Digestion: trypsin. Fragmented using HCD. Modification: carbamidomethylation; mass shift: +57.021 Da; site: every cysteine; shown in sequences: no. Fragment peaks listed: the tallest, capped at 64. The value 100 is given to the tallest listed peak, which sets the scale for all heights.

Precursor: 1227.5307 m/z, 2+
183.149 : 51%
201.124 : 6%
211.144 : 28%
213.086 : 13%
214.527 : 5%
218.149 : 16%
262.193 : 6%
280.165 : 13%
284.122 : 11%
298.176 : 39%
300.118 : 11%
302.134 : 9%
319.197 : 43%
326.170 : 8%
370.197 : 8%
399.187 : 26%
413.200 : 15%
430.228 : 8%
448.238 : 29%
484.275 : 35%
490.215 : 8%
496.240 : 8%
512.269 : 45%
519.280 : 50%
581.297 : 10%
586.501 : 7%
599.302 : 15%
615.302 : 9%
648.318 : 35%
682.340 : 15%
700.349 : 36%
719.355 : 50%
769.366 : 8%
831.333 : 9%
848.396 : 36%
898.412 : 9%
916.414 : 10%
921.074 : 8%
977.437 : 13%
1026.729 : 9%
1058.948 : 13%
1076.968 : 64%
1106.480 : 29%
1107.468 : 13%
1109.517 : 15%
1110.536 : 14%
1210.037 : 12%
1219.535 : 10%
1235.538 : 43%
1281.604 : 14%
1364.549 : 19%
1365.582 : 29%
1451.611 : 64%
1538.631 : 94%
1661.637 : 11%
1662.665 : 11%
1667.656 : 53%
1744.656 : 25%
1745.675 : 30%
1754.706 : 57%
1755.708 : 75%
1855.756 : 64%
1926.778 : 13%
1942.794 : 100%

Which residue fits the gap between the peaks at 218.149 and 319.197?
Difference 101.048, in line with threonine (T) (residue mass 101.048).

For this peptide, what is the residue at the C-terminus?
Lysine, symbol K.

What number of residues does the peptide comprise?
The peptide is 23 residues long.

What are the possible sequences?
VSDPISTSESSEEEEEAEAETAK
Confidence: 0.99

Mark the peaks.
218.149 (y2), 319.197 (y3), 448.238 (y4), 519.280 (y5), 648.318 (y6), 719.355 (y7), 848.396 (y8), 977.437 (y9), 1106.480 (y10), 1451.611 (y13), 1538.631 (y14), 1667.656 (y15), 1754.706 (y16), 1855.756 (y17), 1942.794 (y18), 1076.968 (y20 2+), 302.134 (b3), 399.187 (b4), 512.269 (b5), 599.302 (b6), 700.349 (b7), 916.414 (b9), 1219.535 (b12), 201.124 (y2-NH3), 430.228 (y4-H2O), 284.122 (b3-H2O), 581.297 (b6-H2O), 682.340 (b7-H2O), 769.366 (b8-H2O), 898.412 (b9-H2O), 484.275 (a5), 183.149 (int. PI-CO), 211.144 (int. PI), 213.086 (int. DP), 280.165 (int. PIS-H2O), 298.176 (int. PIS), 300.118 (int. SDP), 326.170 (int. DPI), 413.200 (int. SDPI), 1755.708 (y16 13C)

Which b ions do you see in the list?
b3, b4, b5, b6, b7, b9 and b12.